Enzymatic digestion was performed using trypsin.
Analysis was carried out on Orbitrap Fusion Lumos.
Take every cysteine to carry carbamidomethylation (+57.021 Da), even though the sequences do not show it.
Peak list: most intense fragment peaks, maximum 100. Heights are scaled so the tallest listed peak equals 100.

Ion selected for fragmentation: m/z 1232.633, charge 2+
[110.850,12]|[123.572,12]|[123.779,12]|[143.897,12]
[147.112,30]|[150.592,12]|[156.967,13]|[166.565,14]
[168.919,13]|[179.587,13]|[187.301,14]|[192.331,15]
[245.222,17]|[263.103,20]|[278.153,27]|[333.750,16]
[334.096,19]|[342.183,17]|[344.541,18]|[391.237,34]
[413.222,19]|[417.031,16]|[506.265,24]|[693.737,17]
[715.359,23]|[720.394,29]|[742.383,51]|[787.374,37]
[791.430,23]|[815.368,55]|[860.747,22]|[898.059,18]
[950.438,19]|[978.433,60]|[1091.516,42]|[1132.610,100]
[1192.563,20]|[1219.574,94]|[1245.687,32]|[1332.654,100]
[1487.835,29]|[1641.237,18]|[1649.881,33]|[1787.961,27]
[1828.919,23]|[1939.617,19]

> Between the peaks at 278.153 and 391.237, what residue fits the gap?
A residue mass of 113.084, that of leucine or isoleucine (L/I), matches the observed gap of 113.084.

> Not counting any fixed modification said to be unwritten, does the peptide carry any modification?
Modifications to report: none.

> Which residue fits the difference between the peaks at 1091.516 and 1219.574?
Taking the difference yields 128.058, in agreement with glutamine (Q), residue mass 128.059.

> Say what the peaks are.
y1+	147.112
y2+	278.153
y3+	391.237
y4+	506.265
y6+	720.394
y7+	791.430
y10+	1132.610
y11+	1245.687
b2+	263.103
b7+	815.368
b8+	978.433
b9+	1091.516
b10+	1219.574
b11+	1332.654
b12++	715.359
a7+	787.374
a8+	950.438
internal PIM	342.183
internal PIMA	413.222

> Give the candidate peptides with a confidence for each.
DFSSQLHYLQLPIMATIDIMK (secure)

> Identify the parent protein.
Outer membrane protein beta-barrel domain-containing protein (PI172_0377, A0AAD1F6D4), residues 108 to 128 (not unique: other genes encoding it, 9).

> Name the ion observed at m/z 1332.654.
You are looking at b11+ at m/z 1332.654, which corresponds to the first 11 residues (DFSSQLHYLQL), charge 1+.

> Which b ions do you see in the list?
b2, b7, b8, b9, b10, b11 and b12.